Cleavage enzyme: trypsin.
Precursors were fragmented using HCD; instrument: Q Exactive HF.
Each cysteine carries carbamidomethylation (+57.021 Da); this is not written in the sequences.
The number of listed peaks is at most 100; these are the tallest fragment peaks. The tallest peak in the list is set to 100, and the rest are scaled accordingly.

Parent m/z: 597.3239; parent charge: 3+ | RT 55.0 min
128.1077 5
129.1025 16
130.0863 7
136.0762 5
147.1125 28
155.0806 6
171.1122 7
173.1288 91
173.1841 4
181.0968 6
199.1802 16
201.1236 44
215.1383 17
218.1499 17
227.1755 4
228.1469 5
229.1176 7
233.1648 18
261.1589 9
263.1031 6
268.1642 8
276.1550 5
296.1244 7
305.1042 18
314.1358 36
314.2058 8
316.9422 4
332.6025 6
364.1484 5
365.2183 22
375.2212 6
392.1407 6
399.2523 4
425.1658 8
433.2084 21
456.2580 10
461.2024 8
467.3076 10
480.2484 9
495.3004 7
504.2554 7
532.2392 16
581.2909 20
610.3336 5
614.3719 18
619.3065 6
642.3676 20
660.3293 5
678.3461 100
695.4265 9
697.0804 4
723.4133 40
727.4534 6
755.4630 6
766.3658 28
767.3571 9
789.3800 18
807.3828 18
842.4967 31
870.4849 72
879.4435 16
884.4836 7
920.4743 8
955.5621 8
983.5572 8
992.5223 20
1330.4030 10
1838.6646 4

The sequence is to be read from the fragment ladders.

The 3+ precursor ion, m/z 597.3239, has neutral mass 1788.950 Da.

y-ion ladder, read starting at the C-terminus, from H2O plus a proton (19.018):
y1 147.1125: +128.0947 = K
y2 218.1499: +71.0374 = A
y3 365.2183: +147.0684 = F
y4 480.2484: +115.0301 = D
y5 581.2909: +101.0425 = T
y6 678.3461: +97.0552 = P
y7 807.3828: +129.0367 = E
y8 920.4743: +113.0915 = L/I
Whole peptide (MH+) minus the last y ion: 869.48 = a stretch of undetermined residues

b fragments, read from the N-terminus, starting with one proton (1.007):
b2 229.1176: +228.1103 = a gap that fits D + L/I, or E + V, or M + P (order open)
b4 456.2580: +227.1404 = a gap that fits A + R, or L/I + N, or Q + V (order open)
b6 610.3336: +154.0756 = a gap that fits G + P (order open)
b7 723.4133: +113.0797 = L/I
b8 870.4849: +147.0716 = F
b9 983.5572: +113.0723 = L/I

What the steps support is <228.1103><227.1404><154.0756>LFLEPTDFAK; they leave the rest open. Each L may be isoleucine.

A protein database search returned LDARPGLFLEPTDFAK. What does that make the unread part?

228.1103 Da is LD, whose residues add up to 228.111.
227.1404 Da is AR, whose residues add up to 227.138.
154.0756 Da is PG, whose residues add up to 154.074.
Calculated mass 1788.941 Da; observed 1788.950 Da.

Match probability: 99%
Matched peaks: 147.1125 (y1 +K), 218.1499 (y2 +A), 365.2183 (y3 +F), 480.2484 (y4 +D), 581.2909 (y5 +T), 678.3461 (y6 +P), 807.3828 (y7 +E), 920.4743 (y8 +L), 229.1176 (b2 +LD), 456.2580 (b4 +AR), 610.3336 (b6 +PG), 723.4133 (b7 +L), 870.4849 (b8 +F), 983.5572 (b9 +L), 129.1025 (y1-H2O), 130.0863 (y1-NH3), 660.3293 (y6-H2O), 789.3800 (y7-H2O), 201.1236 (a2), 155.0806 (internal PG), 171.1122 (internal GL), 228.1469 (internal AR), 233.1648 (internal LF-CO), 261.1589 (internal LF), 263.1031 (internal DF), 268.1642 (internal PGL), 296.1244 (internal PTD-H2O), 314.1358 (internal PTD), 364.1484 (internal TDF), 461.2024 (internal PTDF), 532.2392 (internal PTDFA)